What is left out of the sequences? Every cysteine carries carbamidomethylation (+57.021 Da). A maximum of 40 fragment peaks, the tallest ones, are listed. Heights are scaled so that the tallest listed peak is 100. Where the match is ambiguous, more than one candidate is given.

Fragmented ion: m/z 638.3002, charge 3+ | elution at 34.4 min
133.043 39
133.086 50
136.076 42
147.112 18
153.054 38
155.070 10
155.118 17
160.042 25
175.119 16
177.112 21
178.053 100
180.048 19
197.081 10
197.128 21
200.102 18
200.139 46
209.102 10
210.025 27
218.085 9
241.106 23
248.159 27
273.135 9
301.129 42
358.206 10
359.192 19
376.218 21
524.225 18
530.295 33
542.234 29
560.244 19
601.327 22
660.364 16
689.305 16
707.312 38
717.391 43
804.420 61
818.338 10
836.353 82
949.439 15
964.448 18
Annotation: 836.353 is b7+; 804.420 is y8+; 717.391 is y7+; 301.129 is b2+; 136.076 is imm Y; 133.043 is imm C(cam); 707.312 is b6+; 542.234 is b5-H2O+; 248.159 is y2+; 376.218 is y3+; 359.192 is y7++; 560.244 is b5+; 964.448 is y9+; 147.112 is y1+; 660.364 is y6+; 689.305 is b6-H2O+; 949.439 is b8+; 818.338 is b7-H2O+; 358.206 is y3-H2O+; 273.135 is a2+
First choice: HYGTTFEICSGGNLQTK [99%]
PTMs: only the fixed ones
Formula: C82H125N23O28S
Calculated monoisotopic mass: 1911.8785 Da
Error: +0.1 ppm
Intensity explained: 52%
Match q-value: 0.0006
Taxon: Xenopus laevis
Precursor neutral mass: 1911.879 Da

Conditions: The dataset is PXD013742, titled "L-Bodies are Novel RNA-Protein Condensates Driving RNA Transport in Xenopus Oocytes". organism=Xenopus laevis. Sample conditions: material: oocyte lysate, cross-linked, size-exclusion void-volume fractions; time: stage II oocyte. For digestion, trypsin was used. Run on Q Exactive.